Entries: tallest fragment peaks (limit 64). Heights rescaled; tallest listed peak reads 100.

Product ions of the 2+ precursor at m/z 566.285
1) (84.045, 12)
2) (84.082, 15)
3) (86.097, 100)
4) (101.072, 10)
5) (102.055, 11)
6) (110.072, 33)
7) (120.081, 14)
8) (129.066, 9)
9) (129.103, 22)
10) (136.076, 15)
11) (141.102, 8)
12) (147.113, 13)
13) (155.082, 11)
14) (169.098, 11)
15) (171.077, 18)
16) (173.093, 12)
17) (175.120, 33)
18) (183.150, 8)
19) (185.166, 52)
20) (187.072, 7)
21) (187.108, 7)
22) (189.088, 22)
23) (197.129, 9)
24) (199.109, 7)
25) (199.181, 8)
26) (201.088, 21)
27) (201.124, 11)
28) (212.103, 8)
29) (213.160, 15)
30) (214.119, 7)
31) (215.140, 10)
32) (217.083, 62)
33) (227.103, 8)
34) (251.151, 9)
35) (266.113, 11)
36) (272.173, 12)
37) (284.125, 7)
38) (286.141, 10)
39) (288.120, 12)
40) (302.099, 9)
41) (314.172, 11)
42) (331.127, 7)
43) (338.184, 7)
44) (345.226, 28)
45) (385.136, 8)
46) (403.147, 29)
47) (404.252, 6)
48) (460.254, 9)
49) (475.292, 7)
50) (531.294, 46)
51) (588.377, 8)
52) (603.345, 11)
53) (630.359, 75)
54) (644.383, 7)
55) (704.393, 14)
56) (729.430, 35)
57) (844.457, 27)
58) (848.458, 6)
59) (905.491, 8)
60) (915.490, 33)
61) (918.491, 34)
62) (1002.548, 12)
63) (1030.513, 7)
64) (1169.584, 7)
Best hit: TDADVVADAVR
Probability: 0.99
Alternative assignments: none close
Mods: none
Formula: C46H78N14O19
Explained intensity: 41%
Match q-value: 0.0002
Marked peaks:
m/z 175.120: y1
m/z 189.088: a2
m/z 217.083: b2
m/z 286.141: internal ADV
m/z 288.120: b3
m/z 302.099: internal DAD
m/z 314.172: internal DVV
m/z 345.226: y3
m/z 385.136: b4-H2O
m/z 403.147: b4
m/z 460.254: y4
m/z 531.294: y5
m/z 630.359: y6
m/z 729.430: y7
m/z 844.457: y8
m/z 915.490: y9
m/z 1030.513: y10

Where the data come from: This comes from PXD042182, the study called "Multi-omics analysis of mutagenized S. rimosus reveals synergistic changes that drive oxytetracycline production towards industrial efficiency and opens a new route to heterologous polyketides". Material from Streptomyces rimosus subsp. rimosus was analysed. Conditions of this sample: material: cells. The proteins underwent trypsin digestion. Acquisition instrument: Q Exactive HF. Fragment m/z values are singly charged equivalents where a charge could be assigned, and as recorded otherwise.